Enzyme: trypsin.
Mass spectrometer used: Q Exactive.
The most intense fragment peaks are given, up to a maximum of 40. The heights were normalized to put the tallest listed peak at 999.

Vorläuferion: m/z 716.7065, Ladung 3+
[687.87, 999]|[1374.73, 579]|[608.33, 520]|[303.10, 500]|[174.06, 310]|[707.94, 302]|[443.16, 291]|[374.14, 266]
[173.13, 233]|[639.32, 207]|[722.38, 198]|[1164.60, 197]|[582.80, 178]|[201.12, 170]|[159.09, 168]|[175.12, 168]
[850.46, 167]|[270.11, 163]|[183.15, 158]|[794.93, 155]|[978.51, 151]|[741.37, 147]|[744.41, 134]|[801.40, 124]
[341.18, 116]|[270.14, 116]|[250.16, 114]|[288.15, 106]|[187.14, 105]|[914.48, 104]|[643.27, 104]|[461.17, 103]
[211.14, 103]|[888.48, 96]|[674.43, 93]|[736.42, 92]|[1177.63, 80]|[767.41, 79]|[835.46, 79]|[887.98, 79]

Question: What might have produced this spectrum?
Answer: [Acetyl]-MEASVTIPIWQNKPHGAAR - 99%

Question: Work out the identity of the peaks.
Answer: W immonium (159.09), int. VT-CO (173.13), b1 (174.06), y1 (175.12), int. IP-CO (183.15), int. VT (201.12), int. IP (211.14), int. SVT-H2O (270.14), int. SVT (288.15), b2 (303.10), b3 (374.14), b4-H2O (443.16), b4 (461.17), y10 2+ (582.80), y6 (608.33), int. PIWQN (639.32), b6-H2O (643.27), y12 2+ (687.87), y7 (736.42), y13 2+ (744.41), int. PIWQNK (767.41), y14 2+ (794.93), y15-H2O 2+ (835.46), y8 (850.46), y16 2+ (887.98), y16 2+ iso1 (888.48), y9 (978.51), y10 (1164.60), y12 (1374.73)

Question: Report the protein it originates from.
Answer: Mitochondrial fission regulator (MTFR1L, F7BDG9, Macaca mulatta), residues 1 to 19.

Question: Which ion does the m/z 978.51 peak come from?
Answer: The peak at m/z 978.51 is the ion y9, which here means the last 9 residues (QNKPHGAAR), charge 1+.

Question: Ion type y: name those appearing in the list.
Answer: y1, y6, y7, y8, y9, y10, y12, y13, y14 and y16.

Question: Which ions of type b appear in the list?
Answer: b1, b2, b3 and b4.